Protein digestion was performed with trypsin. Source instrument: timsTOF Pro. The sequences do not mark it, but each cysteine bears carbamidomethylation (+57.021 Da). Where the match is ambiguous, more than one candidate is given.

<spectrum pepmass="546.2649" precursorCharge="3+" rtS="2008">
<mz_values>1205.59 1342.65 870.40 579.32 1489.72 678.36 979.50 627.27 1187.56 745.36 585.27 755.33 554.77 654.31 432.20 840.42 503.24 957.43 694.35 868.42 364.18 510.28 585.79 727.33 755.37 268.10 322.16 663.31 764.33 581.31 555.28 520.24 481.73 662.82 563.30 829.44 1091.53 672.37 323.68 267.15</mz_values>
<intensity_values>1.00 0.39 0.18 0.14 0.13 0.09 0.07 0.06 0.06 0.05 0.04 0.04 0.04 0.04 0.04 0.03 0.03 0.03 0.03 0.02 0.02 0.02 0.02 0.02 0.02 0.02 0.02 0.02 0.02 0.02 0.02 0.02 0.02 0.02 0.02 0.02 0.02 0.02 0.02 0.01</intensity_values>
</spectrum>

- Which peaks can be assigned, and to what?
  y5 = 579.32 | y6 +D = 694.35 | y8 +RE = 979.50 | y9(2+) +E = 554.77 | y10 +P = 1205.59 | y11 +H = 1342.65 | y12 +F = 1489.72 | y12(2+) = 745.36 | b3 +FFH = 432.20 | y8-NH3(2+) = 481.73 | y11-H2O(2+) = 662.82 | y11-NH3(2+) = 663.31 | a2 = 267.15 | internal-PERED = 627.27

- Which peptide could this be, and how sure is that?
  #1 FFHPEREDGALYR (prob. 99%)